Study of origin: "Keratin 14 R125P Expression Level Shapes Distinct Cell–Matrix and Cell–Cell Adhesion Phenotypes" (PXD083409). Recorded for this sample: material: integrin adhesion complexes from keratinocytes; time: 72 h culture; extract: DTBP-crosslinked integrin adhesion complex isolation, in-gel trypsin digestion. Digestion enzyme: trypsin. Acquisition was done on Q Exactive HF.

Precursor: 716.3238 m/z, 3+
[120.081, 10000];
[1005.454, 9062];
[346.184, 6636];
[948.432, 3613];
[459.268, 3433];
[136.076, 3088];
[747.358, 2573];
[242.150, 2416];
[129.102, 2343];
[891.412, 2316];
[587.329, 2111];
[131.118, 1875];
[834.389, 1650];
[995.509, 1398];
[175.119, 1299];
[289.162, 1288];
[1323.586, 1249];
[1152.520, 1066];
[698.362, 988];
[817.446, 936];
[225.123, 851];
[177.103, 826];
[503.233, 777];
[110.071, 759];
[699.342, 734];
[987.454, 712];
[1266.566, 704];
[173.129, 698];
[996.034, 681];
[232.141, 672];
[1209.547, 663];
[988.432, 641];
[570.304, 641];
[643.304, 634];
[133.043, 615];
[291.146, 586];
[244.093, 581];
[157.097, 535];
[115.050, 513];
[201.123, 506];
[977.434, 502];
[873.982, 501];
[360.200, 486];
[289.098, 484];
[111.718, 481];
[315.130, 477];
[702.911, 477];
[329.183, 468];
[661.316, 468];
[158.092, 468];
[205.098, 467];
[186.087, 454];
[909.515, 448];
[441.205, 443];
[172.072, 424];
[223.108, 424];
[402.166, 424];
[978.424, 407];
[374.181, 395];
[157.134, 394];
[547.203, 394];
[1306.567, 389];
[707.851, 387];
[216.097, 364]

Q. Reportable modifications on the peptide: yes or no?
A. Yes, record carbamidomethylation on C17.

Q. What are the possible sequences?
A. LQSSSASYGGGFGGGSC(cam)QLGGGR [0.99]

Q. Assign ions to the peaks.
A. y1 at 175.119, y2 at 232.141, y3 at 289.162, y4 at 346.184, y5 at 459.268, y6 at 587.329, y7 at 747.358, y7^2+ at 374.181, y8 at 834.389, y9 at 891.412, y10 at 948.432, y11 at 1005.454, y11^2+ at 503.233, y12 at 1152.520, y13 at 1209.547, y14 at 1266.566, y15 at 1323.586, b2 at 242.150, b3 at 329.183, b7 at 661.316, y1-NH3 at 158.092, y6-NH3 at 570.304, y11-NH3 at 988.432, y15-NH3 at 1306.567, b2-NH3 at 225.123, b7-H2O at 643.304, b11-H2O at 977.434, b11-NH3 at 978.424, internal GG at 115.050, internal GGG at 172.072, internal GF-CO at 177.103, internal GF at 205.098, internal QS at 216.097, internal C(cam)Q at 289.098, imm(F) at 120.081, imm(C(cam)) at 133.043, imm(Y) at 136.076

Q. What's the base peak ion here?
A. That peak, m/z 120.081, is imm(F): the immonium ion of phenylalanine.

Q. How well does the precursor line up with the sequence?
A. Expected m/z 716.3239; deviation -0.1 ppm.

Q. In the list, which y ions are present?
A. y1, y2, y3, y4, y5, y6, y7, y8, y9, y10, y11, y12, y13, y14 and y15.